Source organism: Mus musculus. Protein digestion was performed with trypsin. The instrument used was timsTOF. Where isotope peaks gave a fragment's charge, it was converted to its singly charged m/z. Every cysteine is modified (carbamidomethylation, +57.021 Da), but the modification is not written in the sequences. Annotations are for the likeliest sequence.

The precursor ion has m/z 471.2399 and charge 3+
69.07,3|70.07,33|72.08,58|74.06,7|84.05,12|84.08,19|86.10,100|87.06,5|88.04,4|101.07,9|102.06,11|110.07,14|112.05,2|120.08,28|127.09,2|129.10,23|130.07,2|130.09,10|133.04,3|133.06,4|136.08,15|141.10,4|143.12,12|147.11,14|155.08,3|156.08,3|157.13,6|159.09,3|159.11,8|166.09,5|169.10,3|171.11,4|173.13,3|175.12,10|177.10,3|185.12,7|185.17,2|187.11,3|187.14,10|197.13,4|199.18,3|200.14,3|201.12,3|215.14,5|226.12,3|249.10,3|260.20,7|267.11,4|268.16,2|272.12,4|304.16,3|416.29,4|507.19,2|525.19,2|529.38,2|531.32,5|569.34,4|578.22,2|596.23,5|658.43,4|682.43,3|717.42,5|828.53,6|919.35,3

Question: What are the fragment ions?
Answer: 147.11 = y1+ +K | 74.06 = y1++ | 260.20 = y2+ +L | 416.29 = y4+ +GV | 531.32 = y5+ +D | 717.42 = y7+ +SV | 267.11 = b2+ +EH | 525.19 = b4+ +EE | 596.23 = b5+ +A | 129.10 = y1-H2O+ | 130.09 = y1-NH3+ | 249.10 = b2-H2O+ | 507.19 = b4-H2O+ | 578.22 = b5-H2O+ | 102.06 = a1+ | 143.12 = internal AV-CO | 159.11 = internal VS-CO | 169.10 = internal VS-H2O | 171.11 = internal AV | 187.11 = internal VS | 272.12 = internal VDG | 72.08 = imm(V) | 84.05 = imm(E-H2O) | 84.08 = imm(K-NH3) | 86.10 = imm(L/I) | 88.04 = imm(D) | 110.07 = imm(H)

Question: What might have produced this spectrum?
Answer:
1. EHEEAVSVDGVLK (prob. 0.99)

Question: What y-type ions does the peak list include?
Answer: y1, y2, y4, y5 and y7.

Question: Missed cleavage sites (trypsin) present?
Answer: None present.

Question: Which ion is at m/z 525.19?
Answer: Peak m/z 525.19 -> b4+: the first 4 residues (EHEE), charge 1+.

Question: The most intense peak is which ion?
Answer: That peak, m/z 86.10, is imm(L/I): the immonium ion of leucine or isoleucine.